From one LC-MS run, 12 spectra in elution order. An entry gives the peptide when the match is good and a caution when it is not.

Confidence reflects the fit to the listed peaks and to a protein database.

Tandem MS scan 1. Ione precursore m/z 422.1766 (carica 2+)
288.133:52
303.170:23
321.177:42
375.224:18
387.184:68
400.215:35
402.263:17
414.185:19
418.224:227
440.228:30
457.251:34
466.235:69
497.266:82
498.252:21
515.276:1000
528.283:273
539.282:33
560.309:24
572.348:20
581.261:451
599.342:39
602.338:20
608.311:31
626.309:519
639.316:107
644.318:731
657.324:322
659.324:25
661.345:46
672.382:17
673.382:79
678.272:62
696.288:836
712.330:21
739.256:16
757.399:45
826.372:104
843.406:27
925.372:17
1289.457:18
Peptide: no confident match
Neutral mass: 842.339 Da

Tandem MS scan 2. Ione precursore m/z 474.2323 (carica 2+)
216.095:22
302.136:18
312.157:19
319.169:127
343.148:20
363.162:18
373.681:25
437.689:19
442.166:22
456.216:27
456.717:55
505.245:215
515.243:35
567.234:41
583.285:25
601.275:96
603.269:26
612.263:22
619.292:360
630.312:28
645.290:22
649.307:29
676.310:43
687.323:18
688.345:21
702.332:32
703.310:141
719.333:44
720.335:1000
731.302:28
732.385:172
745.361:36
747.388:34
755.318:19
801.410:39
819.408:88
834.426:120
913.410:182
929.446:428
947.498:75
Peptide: QVTNWGSR (almost certain, 98%)
Molecular formula: C40H62N14O13
Source protein: Uncharacterized protein (PDIGIT_LOCUS4131, A0A9W4U867)
Species: Periconia digitata
Neutral mass: 946.450 Da
Fragment ions:
ion	m/z
y3	319.169
y4	505.245
y5	619.292
y6	720.335
y7	819.408
y5-H2O	601.275
y6-H2O	702.332
y6-NH3	703.310
b3-NH3	312.157
b5-NH3	612.263
internal TN	216.095

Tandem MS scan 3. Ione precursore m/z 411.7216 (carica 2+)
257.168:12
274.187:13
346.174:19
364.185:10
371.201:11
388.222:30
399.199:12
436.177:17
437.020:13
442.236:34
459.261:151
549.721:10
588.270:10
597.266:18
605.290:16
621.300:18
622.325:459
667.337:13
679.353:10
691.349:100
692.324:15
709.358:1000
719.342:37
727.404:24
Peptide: ISYANVR (highly likely, 90%)
Molecular formula: C36H59N11O11
Source protein: Mitochondrial aspartate-glutamate transporter AGC1 (PDIGIT_LOCUS9158, A0A9W4UGH8)
Species: Periconia digitata
Neutral mass: 821.429 Da
Fragment ions:
ion	m/z
y2	274.187
y3	388.222
y4	459.261
y5	622.325
y6	709.358
b3	364.185
y3-NH3	371.201
y4-NH3	442.236
y5-NH3	605.290
y6-H2O	691.349
y6-NH3	692.324
b3-H2O	346.174
internal SYAN	436.177

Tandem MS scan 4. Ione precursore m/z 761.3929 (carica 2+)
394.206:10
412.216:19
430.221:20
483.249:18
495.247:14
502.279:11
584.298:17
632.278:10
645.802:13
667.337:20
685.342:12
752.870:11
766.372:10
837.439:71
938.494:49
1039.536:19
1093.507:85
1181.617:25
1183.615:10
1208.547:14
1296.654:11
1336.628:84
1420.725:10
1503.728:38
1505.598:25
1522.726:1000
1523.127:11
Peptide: no peptide assigned
Neutral mass: 1520.771 Da

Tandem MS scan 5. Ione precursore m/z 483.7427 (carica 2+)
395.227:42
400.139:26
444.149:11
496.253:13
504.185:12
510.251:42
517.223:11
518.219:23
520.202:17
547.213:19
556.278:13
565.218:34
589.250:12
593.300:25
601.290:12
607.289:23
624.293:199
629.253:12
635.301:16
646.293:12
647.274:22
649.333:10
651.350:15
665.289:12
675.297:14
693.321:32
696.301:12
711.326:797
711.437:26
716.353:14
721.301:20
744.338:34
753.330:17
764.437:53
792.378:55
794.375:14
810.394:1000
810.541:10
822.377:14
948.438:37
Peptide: GVVSNDTFK (highly likely, 95%)
Molecular formula: C42H67N11O15
Source protein: KOW domain-containing protein (PDIGIT_LOCUS8502, A0A9W4XS05)
Species: Periconia digitata
Neutral mass: 965.471 Da
Fragment ions:
ion	m/z
y3	395.227
y4	510.251
y5	624.293
y6	711.326
y7	810.394
y6-H2O	693.321
y7-H2O	792.378

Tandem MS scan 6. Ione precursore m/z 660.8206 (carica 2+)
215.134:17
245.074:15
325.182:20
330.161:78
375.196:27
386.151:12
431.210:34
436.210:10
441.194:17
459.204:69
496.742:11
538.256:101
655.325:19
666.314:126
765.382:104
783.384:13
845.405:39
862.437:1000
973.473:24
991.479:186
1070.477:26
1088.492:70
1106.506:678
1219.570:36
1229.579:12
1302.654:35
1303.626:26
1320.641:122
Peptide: no reliable match
Neutral mass: 1319.627 Da

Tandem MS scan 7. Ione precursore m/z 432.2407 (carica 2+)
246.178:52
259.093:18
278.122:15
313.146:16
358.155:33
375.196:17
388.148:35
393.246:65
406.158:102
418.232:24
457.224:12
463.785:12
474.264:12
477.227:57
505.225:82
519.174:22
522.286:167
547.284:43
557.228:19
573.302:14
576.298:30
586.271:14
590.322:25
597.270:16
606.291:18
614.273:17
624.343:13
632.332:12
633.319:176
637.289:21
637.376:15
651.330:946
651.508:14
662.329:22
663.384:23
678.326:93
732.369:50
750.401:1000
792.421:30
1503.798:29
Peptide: IVEEFVK (almost certain, 98%)
Molecular formula: C41H66N8O12
Source protein: Thioredoxin-like protein (PDIGIT_LOCUS3544, A0A9W4XRW2)
Species: Periconia digitata
Neutral mass: 862.467 Da
Fragment ions:
ion	m/z
y2	246.178
y3	393.246
y4	522.286
y5	651.330
y6	750.401
y5-H2O	633.319
internal VEE	358.155
internal EEF-H2O	388.148
internal EEF	406.158
internal VEEF	505.225

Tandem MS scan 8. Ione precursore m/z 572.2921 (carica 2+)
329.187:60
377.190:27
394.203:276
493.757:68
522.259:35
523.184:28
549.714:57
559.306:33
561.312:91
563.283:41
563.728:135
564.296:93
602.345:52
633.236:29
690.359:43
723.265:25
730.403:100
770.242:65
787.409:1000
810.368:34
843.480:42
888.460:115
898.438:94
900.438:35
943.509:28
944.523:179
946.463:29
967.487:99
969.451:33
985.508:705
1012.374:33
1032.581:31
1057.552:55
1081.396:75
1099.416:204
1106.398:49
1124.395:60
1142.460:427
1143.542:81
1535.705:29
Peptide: SAPTPEALAMR (highly likely, 95%)
Molecular formula: C48H82N14O16S
Source protein: DUF4045 domain-containing protein (PDIGIT_LOCUS9538, A0A9W4XLJ8)
Species: Periconia digitata
Neutral mass: 1142.570 Da
Fragment ions:
ion	m/z
y3	377.190
y5	561.312
y6	690.359
y7	787.409
y7²⁺	394.203
y8	888.460
y9	985.508
b10	969.451
y9-H2O	967.487
p-H2O²⁺	563.283

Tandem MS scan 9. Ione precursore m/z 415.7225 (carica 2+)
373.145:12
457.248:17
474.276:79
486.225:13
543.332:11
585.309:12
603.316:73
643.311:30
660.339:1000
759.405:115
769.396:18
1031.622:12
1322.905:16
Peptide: AVGEWLR (highly likely, 90%)
Molecular formula: C38H59N11O10
Source protein: V-type proton ATPase subunit H (PDIGIT_LOCUS836, A0A9W4U521)
Species: Periconia digitata
Neutral mass: 829.430 Da
Fragment ions:
ion	m/z
y3	474.276
y4	603.316
y5	660.339
y6	759.405
y3-NH3	457.248
y4-H2O	585.309
y5-NH3	643.311

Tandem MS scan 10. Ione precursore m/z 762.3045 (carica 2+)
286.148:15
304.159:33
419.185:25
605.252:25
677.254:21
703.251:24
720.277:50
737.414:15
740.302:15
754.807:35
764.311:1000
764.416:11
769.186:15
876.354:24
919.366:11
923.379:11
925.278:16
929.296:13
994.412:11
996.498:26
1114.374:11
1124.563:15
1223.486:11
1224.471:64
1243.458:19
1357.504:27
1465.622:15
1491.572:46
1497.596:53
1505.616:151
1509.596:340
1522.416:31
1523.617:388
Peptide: no peptide assigned
Neutral mass: 1522.594 Da

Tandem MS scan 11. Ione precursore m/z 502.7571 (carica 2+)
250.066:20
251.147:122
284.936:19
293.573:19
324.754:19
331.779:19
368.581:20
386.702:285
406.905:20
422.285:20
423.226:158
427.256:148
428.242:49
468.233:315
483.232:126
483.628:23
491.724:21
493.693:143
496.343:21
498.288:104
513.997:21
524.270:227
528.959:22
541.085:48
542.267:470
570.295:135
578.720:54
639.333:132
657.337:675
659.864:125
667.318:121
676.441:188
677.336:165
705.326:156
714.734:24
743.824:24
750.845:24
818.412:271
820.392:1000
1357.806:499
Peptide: AIYSEFFK (less likely, 25%)
Neutral mass: 1003.500 Da
Fragment ions:
ion	m/z
y4	570.295
y5	657.337
y6	820.392

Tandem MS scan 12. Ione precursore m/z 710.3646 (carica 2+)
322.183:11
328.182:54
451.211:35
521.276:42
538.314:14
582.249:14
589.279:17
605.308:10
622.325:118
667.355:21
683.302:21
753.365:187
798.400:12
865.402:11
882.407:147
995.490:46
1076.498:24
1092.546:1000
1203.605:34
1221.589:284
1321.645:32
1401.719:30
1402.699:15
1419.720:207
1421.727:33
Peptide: not identified
Neutral mass: 1418.715 Da

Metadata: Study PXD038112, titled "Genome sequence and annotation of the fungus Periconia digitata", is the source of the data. The analysed material came from Periconia digitata. Sample conditions: strain: Y3 (CNCM I-4278); material: mycelium. The digest was prepared with trypsin. Instrument for these spectra: timsTOF Pro.